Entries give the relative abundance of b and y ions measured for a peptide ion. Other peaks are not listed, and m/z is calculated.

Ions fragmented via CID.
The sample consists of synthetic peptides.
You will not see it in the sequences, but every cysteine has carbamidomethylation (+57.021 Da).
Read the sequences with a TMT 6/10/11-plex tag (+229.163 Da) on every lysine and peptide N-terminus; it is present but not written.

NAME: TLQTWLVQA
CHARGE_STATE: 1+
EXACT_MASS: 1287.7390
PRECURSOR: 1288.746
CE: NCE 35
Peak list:
444.30		30 b(2)
572.36		120 b(3)
673.41		160 b(4)
859.49		390 b(5)
972.57		779 b(6)
1071.64		999 b(7)
1199.70		509 b(8)
END

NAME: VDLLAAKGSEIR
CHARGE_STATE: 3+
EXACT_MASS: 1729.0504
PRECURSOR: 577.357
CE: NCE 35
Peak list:
175.12		50 y(1)
288.20		200 y(2)
329.24		50 b(1)
417.25		10 y(3)
444.27		330 b(2)
459.78		30 y(6)²⁺
495.30		70 y(7)²⁺
504.28		20 y(4)
530.82		60 y(8)²⁺
557.35		180 b(3)
561.30		70 y(5)
585.39		130 b(7)²⁺
587.36		50 y(9)²⁺
613.90		40 b(8)²⁺
643.90		729 y(10)²⁺
657.41		140 b(9)²⁺
670.43		100 b(4)
701.42		260 y(11)²⁺
721.93		999 b(10)²⁺
741.47		70 b(5)
778.48		330 b(11)²⁺
812.51		30 b(6)
918.56		10 y(6)
989.59		20 y(7)
1060.63		20 y(8)
1286.80		10 y(10)
END

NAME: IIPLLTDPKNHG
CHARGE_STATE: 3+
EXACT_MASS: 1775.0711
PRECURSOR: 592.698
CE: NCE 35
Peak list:
213.10		40 y(2)
327.14		30 y(3)
343.25		60 b(1)
391.23		999 y(5)²⁺
448.74		50 y(6)²⁺
456.34		130 b(2)
499.27		60 y(7)²⁺
553.39		130 b(3)
555.81		30 y(8)²⁺
660.88		60 y(10)²⁺
666.48		180 b(4)
684.40		20 y(4)
717.42		50 y(11)²⁺
725.48		60 b(9)²⁺
779.56		100 b(5)
781.45		130 y(5)
782.50		290 b(10)²⁺
880.61		50 b(6)
896.48		30 y(6)
995.63		529 b(7)
997.53		110 y(7)
END

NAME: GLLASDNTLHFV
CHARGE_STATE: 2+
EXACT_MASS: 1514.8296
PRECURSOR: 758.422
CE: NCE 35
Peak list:
287.19		10 b(1)
365.70		30 y(6)²⁺
400.28		50 b(2)
402.21		80 y(3)
423.21		10 y(7)²⁺
502.25		20 y(9)²⁺
513.36		60 b(3)
515.30		50 y(4)
558.79		40 y(10)²⁺
584.40		130 b(4)
615.33		20 y(11)²⁺
616.35		40 y(5)
626.35		40 b(10)²⁺
671.43		140 b(5)
699.88		70 b(11)²⁺
730.39		999 y(6)
786.46		210 b(6)
845.42		20 y(7)
900.50		60 b(7)
932.45		40 y(8)
1001.55		160 b(8)
1003.48		50 y(9)
1114.63		310 b(9)
1116.57		30 y(10)
1229.65		20 y(11)
END

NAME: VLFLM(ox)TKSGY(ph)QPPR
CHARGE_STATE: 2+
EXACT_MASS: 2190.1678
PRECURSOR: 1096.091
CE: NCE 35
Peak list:
329.24		280 b(1)
369.22		689 y(3)
442.32		529 b(2)
497.28		310 y(4)
589.39		789 b(3)
621.32		10 y(8)²⁺
654.41		10 b(7)²⁺
671.84		40 y(9)²⁺
697.93		30 b(8)²⁺
702.48		849 b(4)
726.44		20 b(9)²⁺
740.31		130 y(5)
745.36		50 y(10)²⁺
797.33		589 y(6)
801.90		70 y(11)²⁺
847.95		190 b(10)²⁺
849.51		260 b(5)
875.43		190 y(12)²⁺
884.37		999 y(7)
911.98		120 b(11)²⁺
931.98		300 y(13)²⁺
950.56		250 b(6)
960.51		150 b(12)²⁺
1009.04		290 b(13)²⁺
1241.62		320 y(8)
1307.82		500 b(7)
1342.67		509 y(9)
1394.85		310 b(8)
1451.87		70 b(9)
1489.71		200 y(10)
1602.79		260 y(11)
1694.90		210 b(10)
1749.86		190 y(12)
1822.96		679 b(11)
1862.94		180 y(13)
1920.01		20 b(12)
END

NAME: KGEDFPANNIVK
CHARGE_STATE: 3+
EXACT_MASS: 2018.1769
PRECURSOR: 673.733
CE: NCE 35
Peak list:
294.72		20 y(3)²⁺
376.28		220 y(1)
387.25		60 b(3)²⁺
408.76		40 y(5)²⁺
444.28		30 y(6)²⁺
444.76		999 b(4)²⁺
475.34		410 y(2)
492.81		60 y(7)²⁺
518.30		410 b(5)²⁺
566.34		70 y(8)²⁺
587.43		60 b(1)
588.43		150 y(3)
602.34		200 b(7)²⁺
623.85		30 y(9)²⁺
644.45		30 b(2)
659.36		390 b(8)²⁺
702.47		120 y(4)
716.89		529 y(11)²⁺
773.49		390 b(3)
816.51		80 y(5)
822.46		150 b(11)²⁺
887.55		70 y(6)
888.52		110 b(4)
984.60		100 y(7)
1035.59		90 b(5)
1131.67		130 y(8)
1132.64		130 b(6)
1203.68		20 b(7)
END

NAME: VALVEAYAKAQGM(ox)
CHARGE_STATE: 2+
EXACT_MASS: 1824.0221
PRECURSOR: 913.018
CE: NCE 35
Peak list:
329.24		100 b(1)
400.28		190 b(2)
422.17		10 y(4)
513.36		330 b(3)
612.43		300 b(4)
702.44		490 b(9)²⁺
713.38		30 y(11)²⁺
737.96		340 b(10)²⁺
741.47		330 b(5)
779.43		110 y(5)
801.98		999 b(11)²⁺
812.51		320 b(6)
830.50		390 b(12)²⁺
850.47		130 y(6)
975.57		220 b(7)
1013.53		150 y(7)
1046.61		200 b(8)
1084.57		170 y(8)
1213.61		210 y(9)
1312.68		120 y(10)
1403.87		100 b(9)
1425.76		60 y(11)
1474.90		70 b(10)
1496.80		110 y(12)
1602.96		30 b(11)
END

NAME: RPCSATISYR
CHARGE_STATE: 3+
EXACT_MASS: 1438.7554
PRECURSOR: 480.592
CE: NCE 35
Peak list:
175.12		292 y(1)
269.65		24 y(4)²⁺
320.18		49 y(5)²⁺
322.18		97 b(3)²⁺
338.18		146 y(2)
365.70		122 b(4)²⁺
386.27		122 b(1)
399.21		73 y(7)²⁺
401.22		146 b(5)²⁺
425.21		439 y(3)
451.74		585 b(6)²⁺
483.32		49 b(2)
508.28		317 b(7)²⁺
527.75		146 y(9)²⁺
538.30		414 y(4)
551.80		999 b(8)²⁺
633.33		414 b(9)²⁺
639.35		414 y(5)
643.35		268 b(3)
710.38		219 y(6)
797.42		73 y(7)
801.42		24 b(5)
902.47		49 b(6)
1054.50		49 y(9)
1102.59		24 b(8)
END

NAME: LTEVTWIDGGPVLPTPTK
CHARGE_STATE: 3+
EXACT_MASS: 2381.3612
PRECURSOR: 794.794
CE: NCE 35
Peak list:
343.25		30 b(1)
376.28		50 y(1)
443.28		30 y(6)²⁺
444.30		10 b(2)
477.32		10 y(2)
541.34		60 y(8)²⁺
569.86		20 y(9)²⁺
573.34		20 b(3)
574.38		100 y(3)
598.37		20 y(10)²⁺
655.88		20 y(11)²⁺
672.41		70 b(4)
675.42		20 y(4)
712.42		60 y(12)²⁺
772.48		999 y(5)
773.46		500 b(5)
885.56		50 y(6)
959.54		70 b(6)
1072.62		90 b(7)
1081.68		20 y(8)
1187.65		40 b(8)
1244.67		40 b(9)
1301.69		230 b(10)
1497.82		20 b(12)
1610.90		30 b(13)
END

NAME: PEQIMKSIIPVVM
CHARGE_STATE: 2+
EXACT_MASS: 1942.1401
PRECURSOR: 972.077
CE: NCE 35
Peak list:
445.25		57 y(4)
456.27		43 b(2)
558.33		14 y(5)
584.32		29 b(3)
593.36		86 b(6)²⁺
623.88		14 y(9)²⁺
636.87		171 b(7)²⁺
671.42		14 y(6)
680.42		143 y(10)²⁺
693.41		400 b(8)²⁺
697.41		29 b(4)
749.96		999 b(9)²⁺
798.48		57 b(10)²⁺
828.45		57 b(5)
848.02		599 b(11)²⁺
897.55		485 b(12)²⁺
1185.71		29 b(6)
1246.75		14 y(9)
1272.74		29 b(7)
1385.82		57 b(8)
1498.91		214 b(9)
END

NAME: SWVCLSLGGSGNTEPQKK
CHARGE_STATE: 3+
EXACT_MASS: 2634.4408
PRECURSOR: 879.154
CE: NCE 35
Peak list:
317.20		74 b(1)
367.27		32 y(2)²⁺
376.28		168 y(1)
479.83		999 y(4)²⁺
503.28		189 b(2)
544.35		74 y(5)²⁺
602.35		273 b(3)
651.89		95 y(7)²⁺
680.40		179 y(8)²⁺
723.92		74 y(9)²⁺
733.53		84 y(2)
752.43		137 y(10)²⁺
762.38		294 b(4)
780.94		473 y(11)²⁺
837.48		284 y(12)²⁺
861.59		126 y(3)
937.54		158 y(14)²⁺
958.64		904 y(4)
962.50		221 b(6)
1017.56		410 y(15)²⁺
1067.09		263 y(16)²⁺
1075.58		168 b(7)
1087.69		95 y(5)
1130.59		231 b(17)²⁺
1132.60		158 b(8)
1160.13		179 y(17)²⁺
1188.74		95 y(6)
1189.62		116 b(9)
1276.66		84 b(10)
1302.78		21 y(7)
1333.68		53 b(11)
1359.80		53 y(8)
1446.83		21 y(9)
1447.72		42 b(12)
1503.85		32 y(10)
1548.77		21 b(13)
1560.87		74 y(11)
1677.81		200 b(14)
1760.99		21 y(13)
1902.92		21 b(16)
END

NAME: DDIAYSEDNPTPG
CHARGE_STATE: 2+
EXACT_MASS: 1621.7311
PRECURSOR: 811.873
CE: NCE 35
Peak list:
371.19		116 y(4)
460.22		70 b(2)
485.24		70 y(5)
573.31		116 b(3)
600.26		46 y(6)
644.35		349 b(4)
729.30		70 y(7)
894.44		46 b(6)
979.40		46 y(9)
1023.48		70 b(7)
1050.44		23 y(10)
1138.51		93 b(8)
1252.55		488 b(9)
1450.65		999 b(11)
END

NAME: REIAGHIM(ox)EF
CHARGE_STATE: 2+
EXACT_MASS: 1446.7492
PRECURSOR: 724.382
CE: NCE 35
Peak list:
442.16		10 y(3)
447.26		70 b(6)²⁺
503.80		110 b(7)²⁺
515.31		10 b(2)
555.25		10 y(4)
577.32		80 b(8)²⁺
628.40		40 b(3)
641.84		80 b(9)²⁺
692.31		999 y(5)
699.44		30 b(4)
756.46		20 b(5)
820.37		10 y(7)
893.52		40 b(6)
1006.60		30 b(7)
END